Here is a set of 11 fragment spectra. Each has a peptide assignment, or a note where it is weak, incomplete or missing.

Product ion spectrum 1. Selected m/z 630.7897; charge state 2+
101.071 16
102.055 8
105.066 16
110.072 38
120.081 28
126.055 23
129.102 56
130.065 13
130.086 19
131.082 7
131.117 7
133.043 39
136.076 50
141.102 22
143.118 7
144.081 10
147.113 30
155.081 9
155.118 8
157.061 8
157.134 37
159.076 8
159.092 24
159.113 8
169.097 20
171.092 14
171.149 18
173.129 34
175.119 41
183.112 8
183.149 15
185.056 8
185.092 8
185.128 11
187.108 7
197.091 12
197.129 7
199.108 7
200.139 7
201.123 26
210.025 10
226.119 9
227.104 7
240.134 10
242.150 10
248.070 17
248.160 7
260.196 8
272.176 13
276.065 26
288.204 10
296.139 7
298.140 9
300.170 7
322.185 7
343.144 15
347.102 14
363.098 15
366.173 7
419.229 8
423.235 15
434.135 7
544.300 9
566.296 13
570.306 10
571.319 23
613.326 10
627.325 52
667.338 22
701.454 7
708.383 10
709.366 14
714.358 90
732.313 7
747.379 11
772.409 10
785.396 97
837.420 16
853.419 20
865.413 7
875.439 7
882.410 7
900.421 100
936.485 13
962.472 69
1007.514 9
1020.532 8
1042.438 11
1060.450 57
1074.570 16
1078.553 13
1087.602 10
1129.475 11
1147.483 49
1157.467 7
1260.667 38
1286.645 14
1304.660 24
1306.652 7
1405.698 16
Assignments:
y_1+	175.119
y_2+	322.185
y_3+	423.235
y_4+	570.306
y_5+	627.325
y_6+	714.358
y_7+	785.396
y_8+	900.421
y_9+	1060.450
y_10+	1147.483
b_2+	201.123
y_8-H2O+	882.410
y_9-H2O+	1042.438
y_10-H2O+	1129.475
b_2-H2O+	183.112
b_3-H2O+	343.144
a_2+	173.129
int(C[Carbamidomethyl]DA)	347.102
int(SC[Carbamidomethyl]D)	363.098
int(SC[Carbamidomethyl]DA)	434.135
immonium F	120.081
immonium C(cam)	133.043
What it could be:
#1 LSC[Carbamidomethyl]DASGFTFR [0.75]

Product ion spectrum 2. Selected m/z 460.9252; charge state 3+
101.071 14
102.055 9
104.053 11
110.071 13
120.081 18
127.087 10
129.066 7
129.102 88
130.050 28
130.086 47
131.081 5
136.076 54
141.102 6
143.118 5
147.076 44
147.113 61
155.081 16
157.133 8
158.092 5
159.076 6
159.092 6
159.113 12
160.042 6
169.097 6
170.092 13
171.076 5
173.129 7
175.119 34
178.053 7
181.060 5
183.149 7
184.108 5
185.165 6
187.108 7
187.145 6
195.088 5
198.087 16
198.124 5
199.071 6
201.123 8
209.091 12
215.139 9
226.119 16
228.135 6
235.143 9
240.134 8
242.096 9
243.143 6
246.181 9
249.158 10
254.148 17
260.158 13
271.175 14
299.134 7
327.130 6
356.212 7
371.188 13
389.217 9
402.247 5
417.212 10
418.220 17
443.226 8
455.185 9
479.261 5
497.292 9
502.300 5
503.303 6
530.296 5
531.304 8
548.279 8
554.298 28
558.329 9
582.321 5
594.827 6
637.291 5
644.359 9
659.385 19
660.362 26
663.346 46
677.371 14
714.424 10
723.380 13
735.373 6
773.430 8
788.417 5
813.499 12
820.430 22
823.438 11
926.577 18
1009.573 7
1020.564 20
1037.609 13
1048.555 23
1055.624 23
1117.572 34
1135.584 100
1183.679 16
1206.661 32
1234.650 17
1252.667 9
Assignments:
y_1+	147.113
y_2+	246.181
y_6+	558.329
y_7+	714.424
y_8+	813.499
y_9+	926.577
y_10+	1037.609
b_5+	455.185
b_8+	823.438
b_11+	1048.555
b_12+	1135.584
b_13+	1234.650
y_1-H2O+	129.102
y_1-NH3+	130.086
b_2-H2O+	198.087
b_2-NH3+	199.071
b_4-NH3+	327.130
b_12-H2O+	1117.572
a_1+	101.071
a_11+	1020.564
a_13+	1206.661
int(PGA)	226.119
What it could be:
#1 QSGAE[Dehydrated]LVRPGASVK [0.75]
#2 QS[Dehydrated]GAELVRPGASVK [0.15]

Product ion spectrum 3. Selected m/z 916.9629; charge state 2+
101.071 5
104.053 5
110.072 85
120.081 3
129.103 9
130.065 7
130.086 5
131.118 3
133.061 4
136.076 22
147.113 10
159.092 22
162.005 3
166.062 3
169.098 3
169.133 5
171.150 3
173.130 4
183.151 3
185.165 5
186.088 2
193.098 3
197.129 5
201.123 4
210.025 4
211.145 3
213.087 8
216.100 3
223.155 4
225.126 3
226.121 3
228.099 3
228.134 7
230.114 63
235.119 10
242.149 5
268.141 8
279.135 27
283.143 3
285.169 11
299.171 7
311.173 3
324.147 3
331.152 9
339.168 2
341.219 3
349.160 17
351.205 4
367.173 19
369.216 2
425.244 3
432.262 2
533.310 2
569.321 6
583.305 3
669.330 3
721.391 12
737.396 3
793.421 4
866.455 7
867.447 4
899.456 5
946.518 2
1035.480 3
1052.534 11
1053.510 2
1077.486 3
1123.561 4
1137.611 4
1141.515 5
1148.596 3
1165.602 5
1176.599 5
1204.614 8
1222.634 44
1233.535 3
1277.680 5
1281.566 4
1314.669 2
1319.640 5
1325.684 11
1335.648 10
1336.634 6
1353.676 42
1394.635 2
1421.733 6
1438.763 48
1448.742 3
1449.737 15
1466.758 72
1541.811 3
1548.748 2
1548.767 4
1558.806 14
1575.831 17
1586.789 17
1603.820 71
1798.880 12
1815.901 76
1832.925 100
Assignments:
y_1+	133.061
y_2+	230.114
y_3+	367.173
y_14+	1548.767
b_2+	285.169
b_8+	866.455
b_9+	1052.534
b_10+	1165.602
b_10++	583.305
b_11+	1222.634
b_12+	1353.676
b_13+	1466.758
b_14+	1603.820
y_2-NH3+	213.087
y_3-H2O+	349.160
b_2-NH3+	268.141
b_10-NH3+	1148.596
b_11-H2O+	1204.614
b_13-H2O+	1448.742
b_13-NH3+	1449.737
b_14-NH3+	1586.789
a_1+	101.071
a_10+	1137.611
a_12+	1325.684
a_13+	1438.763
a_14+	1575.831
precursor+	1832.925
int(GQ)	186.088
int(HP)	235.119
int(PGQ)	283.143
int(QGL)	299.171
immonium M	104.053
immonium H	110.072
immonium W	159.092
What it could be:
#1 QRPGQGLEWIGMIHPN [0.99]

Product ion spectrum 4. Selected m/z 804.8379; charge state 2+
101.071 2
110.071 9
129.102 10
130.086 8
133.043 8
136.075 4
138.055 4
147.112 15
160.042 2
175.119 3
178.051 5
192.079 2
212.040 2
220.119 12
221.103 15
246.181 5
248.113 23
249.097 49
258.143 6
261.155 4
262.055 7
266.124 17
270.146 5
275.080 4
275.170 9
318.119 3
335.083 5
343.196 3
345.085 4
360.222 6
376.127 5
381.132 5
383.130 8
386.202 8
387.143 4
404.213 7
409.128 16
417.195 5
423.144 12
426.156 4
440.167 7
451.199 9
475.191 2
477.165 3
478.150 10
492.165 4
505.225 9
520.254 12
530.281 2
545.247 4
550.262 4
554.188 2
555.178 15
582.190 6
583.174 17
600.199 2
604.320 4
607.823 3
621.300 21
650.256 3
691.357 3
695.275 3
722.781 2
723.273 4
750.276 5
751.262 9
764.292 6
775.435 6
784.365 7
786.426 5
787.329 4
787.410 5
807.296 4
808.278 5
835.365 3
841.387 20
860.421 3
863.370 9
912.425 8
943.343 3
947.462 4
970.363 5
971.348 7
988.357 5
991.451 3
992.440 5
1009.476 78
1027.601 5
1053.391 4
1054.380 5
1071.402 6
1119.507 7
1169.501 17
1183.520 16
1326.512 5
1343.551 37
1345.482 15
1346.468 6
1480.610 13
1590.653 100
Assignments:
y_1+	147.112
y_2+	246.181
y_3+	360.222
y_4+	520.254
y_5+	621.300
y_6+	784.365
y_7+	841.387
y_8+	912.425
y_9+	1009.476
y_10+	1169.501
y_11+	1343.551
y_12+	1480.610
b_2+	266.124
b_3+	440.167
b_4+	600.199
y_1-H2O+	129.102
y_1-NH3+	130.086
y_3-NH3+	343.196
y_9-NH3+	992.440
y_11-NH3+	1326.512
b_2-H2O+	248.113
b_2-NH3+	249.097
b_3-NH3+	423.144
b_4-H2O+	582.190
b_4-NH3+	583.174
b_6-H2O+	750.276
b_6-NH3+	751.262
b_7-H2O+	807.296
b_7-NH3+	808.278
b_8-H2O+	970.363
b_8-NH3+	971.348
b_9-H2O+	1071.402
b_11-H2O+	1345.482
b_11-NH3+	1346.468
b_12-H2O++	722.781
b_12-NH3++	723.273
a_1+	101.071
int(C[Carbamidomethyl]N)	275.080
int(C[Propionamide]C[Carbamidomethyl])	335.083
int(TC[Carbamidomethyl]N)	376.127
int(PAGYTC[Carbamidomethyl])	650.256
immonium H	110.071
immonium C(cam)	133.043
immonium Y	136.075
What it could be:
#1 QHC[Propionamide]C[Carbamidomethyl]PAGYTC[Carbamidomethyl]NVK [0.90]

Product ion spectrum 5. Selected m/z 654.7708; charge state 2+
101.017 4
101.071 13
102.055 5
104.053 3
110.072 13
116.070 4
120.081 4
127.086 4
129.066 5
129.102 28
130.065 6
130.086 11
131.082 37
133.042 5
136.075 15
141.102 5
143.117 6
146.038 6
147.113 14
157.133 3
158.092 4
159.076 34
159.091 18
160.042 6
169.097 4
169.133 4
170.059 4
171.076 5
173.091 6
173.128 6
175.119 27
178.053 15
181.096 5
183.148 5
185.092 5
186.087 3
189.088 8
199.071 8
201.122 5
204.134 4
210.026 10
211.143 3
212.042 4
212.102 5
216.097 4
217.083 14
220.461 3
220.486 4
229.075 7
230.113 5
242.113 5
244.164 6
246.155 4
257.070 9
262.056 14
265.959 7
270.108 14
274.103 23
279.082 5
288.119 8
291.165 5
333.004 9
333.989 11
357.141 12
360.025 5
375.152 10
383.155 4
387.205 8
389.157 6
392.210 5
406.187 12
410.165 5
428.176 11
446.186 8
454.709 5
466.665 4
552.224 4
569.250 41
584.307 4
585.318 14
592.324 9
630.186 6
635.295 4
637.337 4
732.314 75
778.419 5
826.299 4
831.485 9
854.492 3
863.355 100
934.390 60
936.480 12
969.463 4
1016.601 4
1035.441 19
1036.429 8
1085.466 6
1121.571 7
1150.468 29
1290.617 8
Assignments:
y_1+	175.119
y_2+	246.155
y_3+	406.187
y_4+	569.250
y_5+	732.314
y_6+	863.355
y_7+	934.390
y_8+	1035.441
b_2+	217.083
b_3+	274.103
b_4+	375.152
b_5+	446.186
y_1-NH3+	158.092
y_3-NH3+	389.157
y_4-NH3+	552.224
b_2-H2O+	199.071
b_4-H2O+	357.141
b_5-H2O+	428.176
a_2+	189.088
int(GT-CO)	131.082
int(GT)	159.076
int(TA)	173.091
int(GTA-H2O)	212.102
int(GTA)	230.113
int(EGT-H2O)	270.108
int(EGT)	288.119
immonium E	102.055
immonium M	104.053
immonium C(cam)	133.042
immonium Y	136.075
What it could be:
#1 SEGTAMYYC[Carbamidomethyl]AR [0.75]

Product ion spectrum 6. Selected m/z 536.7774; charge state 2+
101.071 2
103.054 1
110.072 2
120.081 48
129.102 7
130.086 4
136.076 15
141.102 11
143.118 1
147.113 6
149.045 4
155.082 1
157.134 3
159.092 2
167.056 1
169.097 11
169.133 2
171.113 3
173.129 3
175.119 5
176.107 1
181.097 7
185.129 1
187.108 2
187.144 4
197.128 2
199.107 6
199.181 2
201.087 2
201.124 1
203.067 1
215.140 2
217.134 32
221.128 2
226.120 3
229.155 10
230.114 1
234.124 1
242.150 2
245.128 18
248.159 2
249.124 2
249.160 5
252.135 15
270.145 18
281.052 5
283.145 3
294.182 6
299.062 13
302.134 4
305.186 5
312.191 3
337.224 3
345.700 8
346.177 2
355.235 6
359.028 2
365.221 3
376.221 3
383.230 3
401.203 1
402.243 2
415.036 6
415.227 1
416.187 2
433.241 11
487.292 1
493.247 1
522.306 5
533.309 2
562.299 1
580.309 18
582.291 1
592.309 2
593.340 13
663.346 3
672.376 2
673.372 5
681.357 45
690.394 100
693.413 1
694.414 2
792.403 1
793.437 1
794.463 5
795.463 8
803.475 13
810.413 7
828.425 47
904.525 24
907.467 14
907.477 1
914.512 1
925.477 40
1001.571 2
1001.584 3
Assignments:
y_1+	147.113
y_2+	248.159
y_3+	305.186
y_4+	376.221
y_5+	433.241
y_6+	580.309
y_7+	681.357
y_8+	828.425
y_9+	925.477
b_2+	245.128
b_4+	493.247
y_1-H2O+	129.102
y_1-NH3+	130.086
y_5-H2O+	415.227
y_6-H2O+	562.299
y_7-H2O+	663.346
y_8-H2O+	810.413
y_9-H2O+	907.467
a_2+	217.134
int(FT-CO)	221.128
int(AGT)	230.114
int(FT)	249.124
int(PFT)	346.177
immonium F	120.081
What it could be:
#1 FPFTFGAGTK [0.75]

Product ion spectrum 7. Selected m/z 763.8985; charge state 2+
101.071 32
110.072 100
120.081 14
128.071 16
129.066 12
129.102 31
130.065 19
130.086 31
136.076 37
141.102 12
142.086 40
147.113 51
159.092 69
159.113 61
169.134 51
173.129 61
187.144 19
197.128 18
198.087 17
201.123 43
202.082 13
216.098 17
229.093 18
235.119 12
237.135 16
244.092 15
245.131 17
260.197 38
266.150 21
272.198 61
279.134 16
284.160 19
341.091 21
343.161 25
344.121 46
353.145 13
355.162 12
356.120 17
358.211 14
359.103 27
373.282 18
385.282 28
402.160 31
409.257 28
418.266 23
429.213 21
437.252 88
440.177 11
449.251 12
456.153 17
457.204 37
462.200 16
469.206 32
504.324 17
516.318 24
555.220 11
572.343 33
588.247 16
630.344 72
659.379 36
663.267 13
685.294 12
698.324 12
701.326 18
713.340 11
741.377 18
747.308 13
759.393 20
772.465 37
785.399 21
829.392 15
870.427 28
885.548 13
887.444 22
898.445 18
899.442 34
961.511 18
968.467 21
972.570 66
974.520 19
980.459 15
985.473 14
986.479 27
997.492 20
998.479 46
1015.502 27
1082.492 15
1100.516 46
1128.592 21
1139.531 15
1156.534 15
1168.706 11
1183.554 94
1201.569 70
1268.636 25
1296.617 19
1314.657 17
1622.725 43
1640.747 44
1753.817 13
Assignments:
y_1+	147.113
y_2+	260.197
y_5+	572.343
y_6+	659.379
y_7+	772.465
y_8+	885.548
y_9+	972.570
y_11+	1168.706
b_3+	359.103
b_4+	456.153
b_5+	555.220
y_1-H2O+	129.102
y_1-NH3+	130.086
b_3-H2O+	341.091
What it could be:
#1 C[Carbamidomethyl]SQ[Ammonia-loss]PVSILSPNTLK [0.40]

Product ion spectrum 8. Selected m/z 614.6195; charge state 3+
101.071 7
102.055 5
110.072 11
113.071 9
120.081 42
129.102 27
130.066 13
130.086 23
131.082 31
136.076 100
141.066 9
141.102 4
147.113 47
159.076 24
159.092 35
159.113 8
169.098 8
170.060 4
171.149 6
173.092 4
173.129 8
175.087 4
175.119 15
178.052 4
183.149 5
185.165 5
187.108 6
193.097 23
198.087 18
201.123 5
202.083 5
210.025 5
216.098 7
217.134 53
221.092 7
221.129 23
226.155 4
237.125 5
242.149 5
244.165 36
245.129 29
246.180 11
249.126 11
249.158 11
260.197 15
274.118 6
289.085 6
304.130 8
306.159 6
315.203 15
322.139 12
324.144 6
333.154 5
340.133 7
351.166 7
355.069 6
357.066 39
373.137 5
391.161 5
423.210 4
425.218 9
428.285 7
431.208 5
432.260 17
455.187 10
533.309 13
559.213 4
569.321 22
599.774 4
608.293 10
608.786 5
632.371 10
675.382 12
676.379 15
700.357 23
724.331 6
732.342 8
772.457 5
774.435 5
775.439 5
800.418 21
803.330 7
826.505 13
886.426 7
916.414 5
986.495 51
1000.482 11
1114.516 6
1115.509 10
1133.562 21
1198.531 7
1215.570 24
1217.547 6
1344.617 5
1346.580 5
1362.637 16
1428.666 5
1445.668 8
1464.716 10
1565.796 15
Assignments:
y_1+	147.113
y_2+	246.180
y_3+	432.260
y_4+	569.321
y_5+	700.357
y_6+	886.426
y_7+	1000.482
y_8+	1114.516
y_9+	1215.570
y_9++	608.293
y_10+	1362.637
y_11++	732.342
b_2+	159.076
b_3+	216.098
y_1-H2O+	129.102
y_1-NH3+	130.086
y_9-NH3+	1198.531
y_9-NH3++	599.774
y_10-H2O+	1344.617
y_11-H2O+	1445.668
b_2-H2O+	141.066
b_3-H2O+	198.087
a_2+	131.082
int(GYT-H2O)	304.130
int(GYT)	322.139
int(HWV)	423.210
int(WMH)	455.187
immonium H	110.072
immonium F	120.081
immonium Y	136.076
immonium W	159.092
What it could be:
#1 ASGYTFTNNWMHWVK [0.75]

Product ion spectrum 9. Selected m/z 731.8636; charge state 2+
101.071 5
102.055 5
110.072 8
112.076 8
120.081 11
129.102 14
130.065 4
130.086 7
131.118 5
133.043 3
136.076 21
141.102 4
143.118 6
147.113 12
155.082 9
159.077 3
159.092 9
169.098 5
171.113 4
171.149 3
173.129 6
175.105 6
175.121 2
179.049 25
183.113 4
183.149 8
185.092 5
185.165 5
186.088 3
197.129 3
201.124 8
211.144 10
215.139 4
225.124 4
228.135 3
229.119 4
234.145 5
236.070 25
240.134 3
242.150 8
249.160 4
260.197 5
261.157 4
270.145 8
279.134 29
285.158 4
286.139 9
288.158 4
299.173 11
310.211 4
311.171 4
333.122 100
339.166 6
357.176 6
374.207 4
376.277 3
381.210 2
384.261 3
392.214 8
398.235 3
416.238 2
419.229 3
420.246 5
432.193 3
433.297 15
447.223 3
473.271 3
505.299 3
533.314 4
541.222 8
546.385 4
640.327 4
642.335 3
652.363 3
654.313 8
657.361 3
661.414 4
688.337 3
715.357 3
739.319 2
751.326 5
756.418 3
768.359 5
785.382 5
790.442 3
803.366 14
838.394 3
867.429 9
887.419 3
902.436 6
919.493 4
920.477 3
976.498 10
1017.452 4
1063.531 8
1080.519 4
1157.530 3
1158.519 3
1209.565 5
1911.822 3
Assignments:
y_1+	179.049
y_2+	236.070
y_3+	333.122
y_4+	432.193
y_6+	642.335
b_2-H2O+	185.092
b_3-H2O+	286.139
b_4-H2O+	357.176
b_7-H2O+	640.327
a_2+	175.105
int(TAP)	270.145
int(PLV)	310.211
int(YPL)	374.207
int(PSVY)	447.223
int(PSVYPL)	657.361
immonium C(cam)	133.043
immonium Y	136.076
What it could be:
#1 TTTAPSVYPLVPGC[Carbamidomethyl] [0.80]

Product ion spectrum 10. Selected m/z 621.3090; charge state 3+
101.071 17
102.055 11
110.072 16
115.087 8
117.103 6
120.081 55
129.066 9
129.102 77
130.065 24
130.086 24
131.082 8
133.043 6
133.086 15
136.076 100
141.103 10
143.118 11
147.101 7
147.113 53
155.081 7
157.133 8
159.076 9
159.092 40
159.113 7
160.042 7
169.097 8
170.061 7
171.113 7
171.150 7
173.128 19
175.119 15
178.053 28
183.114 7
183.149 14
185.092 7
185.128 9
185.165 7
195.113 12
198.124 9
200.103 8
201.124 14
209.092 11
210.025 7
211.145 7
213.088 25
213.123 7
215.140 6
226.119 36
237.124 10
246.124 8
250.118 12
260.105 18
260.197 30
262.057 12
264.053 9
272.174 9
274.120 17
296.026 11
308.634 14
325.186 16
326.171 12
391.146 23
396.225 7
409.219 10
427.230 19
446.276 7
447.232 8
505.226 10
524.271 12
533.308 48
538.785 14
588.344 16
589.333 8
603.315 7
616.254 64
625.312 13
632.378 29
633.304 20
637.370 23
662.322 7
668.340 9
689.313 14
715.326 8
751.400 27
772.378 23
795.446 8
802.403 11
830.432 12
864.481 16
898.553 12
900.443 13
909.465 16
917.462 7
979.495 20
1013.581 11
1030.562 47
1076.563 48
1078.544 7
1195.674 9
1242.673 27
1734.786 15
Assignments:
y_1+	147.113
y_6+	751.400
y_7+	864.481
y_9+	1076.563
y_9++	538.785
b_2+	260.105
b_3+	391.146
b_5+	616.254
b_6+	715.326
y_1-H2O+	129.102
y_1-NH3+	130.086
a_1+	133.043
int(PQV)	325.186
int(PDL)	326.171
int(PQVA)	396.225
int(PDLYAE)	689.313
immonium Q	101.071
immonium E	102.055
immonium Y	136.076
What it could be:
#1 C[Carbamidomethyl]VMPQVAPDLYAELQK [0.95]

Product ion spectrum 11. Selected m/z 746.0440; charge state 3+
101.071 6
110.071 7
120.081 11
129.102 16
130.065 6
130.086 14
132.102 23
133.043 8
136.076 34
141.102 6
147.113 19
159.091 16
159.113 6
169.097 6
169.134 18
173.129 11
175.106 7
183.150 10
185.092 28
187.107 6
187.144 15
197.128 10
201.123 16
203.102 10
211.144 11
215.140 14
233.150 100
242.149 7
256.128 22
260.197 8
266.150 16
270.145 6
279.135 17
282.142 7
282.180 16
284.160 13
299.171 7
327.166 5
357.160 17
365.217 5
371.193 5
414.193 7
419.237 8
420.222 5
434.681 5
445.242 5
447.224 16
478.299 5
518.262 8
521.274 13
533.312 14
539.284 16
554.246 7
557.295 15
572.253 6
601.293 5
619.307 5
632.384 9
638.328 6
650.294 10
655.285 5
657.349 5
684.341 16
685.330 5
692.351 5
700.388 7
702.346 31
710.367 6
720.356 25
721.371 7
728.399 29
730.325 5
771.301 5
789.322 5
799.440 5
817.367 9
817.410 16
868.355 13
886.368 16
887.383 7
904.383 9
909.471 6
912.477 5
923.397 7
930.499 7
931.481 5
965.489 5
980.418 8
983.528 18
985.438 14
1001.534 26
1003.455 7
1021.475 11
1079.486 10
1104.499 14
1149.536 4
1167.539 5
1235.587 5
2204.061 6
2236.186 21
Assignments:
y_1+	132.102
y_2+	233.150
y_13+	1235.587
b_2+	203.102
b_4+	371.193
b_6+	557.295
b_7+	720.356
b_8+	817.410
b_9+	930.499
b_10+	1001.534
y_2-H2O+	215.140
y_11-H2O+	1021.475
b_2-H2O+	185.092
b_3-H2O+	256.128
b_6-H2O+	539.284
b_7-H2O+	702.346
b_9-H2O+	912.477
b_10-H2O+	983.528
a_2+	175.106
int(PSV-H2O)	266.150
int(TAP)	270.145
int(PLA)	282.180
int(PSV)	284.160
int(PVC[Carbamidomethyl])	357.160
int(YPLA)	445.242
int(PSVY)	447.224
int(PLAPV)	478.299
int(PVC[Carbamidomethyl]GGT)	572.253
immonium C(cam)	133.043
immonium Y	136.076
What it could be:
#1 TTAPSVYPLAPVC[Carbamidomethyl]GGTTGSSVTL [0.90]

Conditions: Sample: Mus musculus. Protein digestion was performed with trypsin. Processing: isotope clusters collapsed and converted to charge 1; other peaks left as measured.